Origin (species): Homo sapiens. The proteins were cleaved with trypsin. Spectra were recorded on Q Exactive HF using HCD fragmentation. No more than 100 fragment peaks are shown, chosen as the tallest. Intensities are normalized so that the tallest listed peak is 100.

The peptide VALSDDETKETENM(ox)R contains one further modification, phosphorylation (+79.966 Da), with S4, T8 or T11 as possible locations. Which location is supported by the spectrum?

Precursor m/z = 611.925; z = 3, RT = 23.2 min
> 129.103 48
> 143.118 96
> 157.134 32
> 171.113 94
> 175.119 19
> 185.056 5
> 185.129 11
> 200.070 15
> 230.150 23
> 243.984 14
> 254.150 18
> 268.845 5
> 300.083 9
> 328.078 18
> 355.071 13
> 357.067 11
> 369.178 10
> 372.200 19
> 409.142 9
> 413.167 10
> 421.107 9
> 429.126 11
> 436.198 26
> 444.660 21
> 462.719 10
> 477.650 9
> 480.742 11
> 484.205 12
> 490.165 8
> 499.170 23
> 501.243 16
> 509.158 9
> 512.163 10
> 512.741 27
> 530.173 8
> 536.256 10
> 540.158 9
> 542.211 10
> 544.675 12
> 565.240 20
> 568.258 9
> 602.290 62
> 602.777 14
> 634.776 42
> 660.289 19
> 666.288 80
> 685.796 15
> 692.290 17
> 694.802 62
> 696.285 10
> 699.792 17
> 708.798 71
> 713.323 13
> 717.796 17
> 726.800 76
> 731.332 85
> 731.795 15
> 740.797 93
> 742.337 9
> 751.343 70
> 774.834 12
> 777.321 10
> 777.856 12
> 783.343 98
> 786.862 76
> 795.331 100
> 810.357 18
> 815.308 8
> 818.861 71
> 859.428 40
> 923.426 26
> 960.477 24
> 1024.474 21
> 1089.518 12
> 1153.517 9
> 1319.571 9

The modification is placed on S4, which gives VALS(ph)DDETKETENM(ox)R. What is seen for y8²⁺ at 512.741, y10²⁺ at 634.776 and y8 at 1024.474 fits S4 and does not fit T8. The site that agrees with y10²⁺ at 634.776, y5 at 666.288 and y6 at 795.331 is S4 and not T11.

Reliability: 99%
Peak identities: 795.331 -> y6, 783.343 -> y13-H3PO4²⁺, 143.118 -> a2, 171.113 -> b2, 731.332 -> y6-CH4SO, 666.288 -> y5, 726.800 -> y12-H3PO4²⁺, 818.861 -> y14-H3PO4²⁺, 602.290 -> y5-CH4SO, 634.776 -> y10²⁺, 859.428 -> y7-CH4SO, 157.134 -> internal-AL-CO, 512.741 -> y8²⁺, 436.198 -> y3, 923.426 -> y7, 960.477 -> y8-CH4SO, 230.150 -> internal-TK, 1024.474 -> y8, 565.240 -> y4, 660.289 -> y11-CH4SO²⁺, 372.200 -> y3-CH4SO, 175.119 -> y1, 699.792 -> b12²⁺, 692.290 -> y11²⁺, 501.243 -> y4-CH4SO, 602.777 -> y10-CH4SO²⁺, 1089.518 -> y9-CH4SO, 185.129 -> internal-AL, 480.742 -> y8-CH4SO²⁺, 777.321 -> y6-H2O, 1319.571 -> y11-CH4SO, 1153.517 -> y9, 568.258 -> y9-H2O²⁺